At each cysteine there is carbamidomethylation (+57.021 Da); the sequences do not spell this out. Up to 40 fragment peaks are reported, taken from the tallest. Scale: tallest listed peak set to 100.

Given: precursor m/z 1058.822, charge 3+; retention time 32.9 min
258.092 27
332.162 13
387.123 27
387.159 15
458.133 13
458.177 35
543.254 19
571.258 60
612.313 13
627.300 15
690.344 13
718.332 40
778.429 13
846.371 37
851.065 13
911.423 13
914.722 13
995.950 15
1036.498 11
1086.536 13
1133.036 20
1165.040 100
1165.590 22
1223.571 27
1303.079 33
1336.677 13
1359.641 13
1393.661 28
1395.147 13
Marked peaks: 1165.040: y21(2+), 571.258: b5, 718.332: b6, 846.371: b7, 458.177: b4, 1393.661: y12, 258.092: b2, 1223.571: y10, 332.162: internal PSF, 1086.536: y9, 1336.677: y11
Candidate: CPEALFQPSFLGM(+15.99)ESAGIHETTYNSIMK, 85%
PTMs: oxidation on M13; Matched intensity: 57%; Bond coverage: 9 of 27; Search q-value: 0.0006; Precursor neutral mass: 3173.444 Da

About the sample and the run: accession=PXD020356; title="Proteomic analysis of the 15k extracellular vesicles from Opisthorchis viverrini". The analysed material came from Opisthorchis viverrini. Sample details: material: extracellular vesicles pelleting at 15,000 g (microvesicles); extract: EV cargo (luminal) proteins. The peptides result from digestion with trypsin. Instrument used: TripleTOF 6600.